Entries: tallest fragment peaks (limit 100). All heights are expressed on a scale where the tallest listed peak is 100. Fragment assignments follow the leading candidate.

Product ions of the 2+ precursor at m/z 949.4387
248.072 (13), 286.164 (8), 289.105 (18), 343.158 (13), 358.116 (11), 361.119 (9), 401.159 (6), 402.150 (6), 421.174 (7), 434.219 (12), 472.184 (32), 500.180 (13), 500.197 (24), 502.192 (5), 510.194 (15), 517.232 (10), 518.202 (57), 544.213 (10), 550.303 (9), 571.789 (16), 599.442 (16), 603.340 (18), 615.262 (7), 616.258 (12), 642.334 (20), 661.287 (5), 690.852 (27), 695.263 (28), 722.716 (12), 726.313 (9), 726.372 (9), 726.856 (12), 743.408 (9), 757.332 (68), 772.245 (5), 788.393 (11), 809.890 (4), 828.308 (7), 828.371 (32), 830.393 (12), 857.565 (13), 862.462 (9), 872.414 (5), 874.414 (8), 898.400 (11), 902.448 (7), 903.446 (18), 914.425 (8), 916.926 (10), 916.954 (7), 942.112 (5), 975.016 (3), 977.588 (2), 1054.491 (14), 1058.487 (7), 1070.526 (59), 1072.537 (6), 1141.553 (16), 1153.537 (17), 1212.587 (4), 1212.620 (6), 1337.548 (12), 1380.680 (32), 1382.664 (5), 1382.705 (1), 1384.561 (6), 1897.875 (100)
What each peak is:
788.393,y6
902.448,y8
1070.526,y10
1141.553,y11
1212.587,y12
642.334,y13^2
1380.680,y14
690.852,y14^2
726.372,y15^2
248.072,b2
518.202,b6
615.262,b7
757.332,b9
828.371,b10
358.116,b4-18
500.197,b6-18
Sequence: SC(cam)GAAAPAAAPAGGGC(cam)PWLR
How sure: fairly confident
PTMs: carbamidomethylation on C2 and carbamidomethylation on C16 | Formula: C80H124N26O24S2 | Cleavages seen: 9 of 19 | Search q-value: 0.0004 | Species: Chlamydomonas reinhardtii | Precursor neutral mass: 1896.863 Da | Stretches of unproven order: S1-C2, G3-A5, P11-A12, G15-R20

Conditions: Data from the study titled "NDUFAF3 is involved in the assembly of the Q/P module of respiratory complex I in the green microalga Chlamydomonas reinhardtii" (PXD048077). The sample was obtained from Chlamydomonas reinhardtii. The study asks how mitochondrial complex I, including the ferredoxin bridge and carbonic anhydrase domain, is assembled in Chlamydomonas reinhardtii, focusing on the assembly factor NDUFAF3. Mitochondria from a strain with C-terminally 3xFLAG-tagged NDUFAF3 were used for anti-FLAG immunoprecipitations, compared with wild-type mitochondria. Protein G immunoprecipitations with or without TYKY antibodies were also run, and interacting proteins were identified by mass spectrometry. Sample conditions: material: purified mitochondria; extract: immunoprecipitation eluate. Digestion of the proteins employed trypsin. The data come from Q Exactive.